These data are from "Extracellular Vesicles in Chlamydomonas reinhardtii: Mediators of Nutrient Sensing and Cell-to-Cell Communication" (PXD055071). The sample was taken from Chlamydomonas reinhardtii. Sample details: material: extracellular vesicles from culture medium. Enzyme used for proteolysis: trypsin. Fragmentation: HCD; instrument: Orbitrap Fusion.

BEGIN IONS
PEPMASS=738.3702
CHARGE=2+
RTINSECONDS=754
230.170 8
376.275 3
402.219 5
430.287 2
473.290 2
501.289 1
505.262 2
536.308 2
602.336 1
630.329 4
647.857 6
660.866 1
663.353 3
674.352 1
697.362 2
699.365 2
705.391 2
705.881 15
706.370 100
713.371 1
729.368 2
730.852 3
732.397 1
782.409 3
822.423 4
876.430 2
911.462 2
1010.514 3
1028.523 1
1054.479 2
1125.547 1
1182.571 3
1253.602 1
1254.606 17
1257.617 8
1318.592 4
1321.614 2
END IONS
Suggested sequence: (+229.16)-GDVEM(+15.99)YC(+57.02)K(+229.16), fairly confident, 90%
Modified residues: a TMT 6/10/11-plex tag on the N-terminus, oxidation on M5, carbamidomethylation on C7 and a TMT 6/10/11-plex tag on K8; Formula: C57[13C]8H104N12[15N]2O20S2; Bond coverage: 6 of 7; Species: Chlamydomonas reinhardtii; Neutral mass: 1474.726 Da; Order not shown by the fragments: G1-D2
Peak annotations:
y1+ 376.275
y2+ 536.308
y3+ 699.365
b2+ 402.219
b3+ 501.289
b4+ 630.329
y4-CH4SO+ 782.409
y6-CH4SO+ 1010.514
y7-CH4SO+ 1125.547
b5-CH4SO+ 713.371
b6-CH4SO+ 876.430
a3+ 473.290
a4+ 602.336
precursor-CH4SO++ 706.370
precursor-H2O++ 729.368
cleaved tag 230.170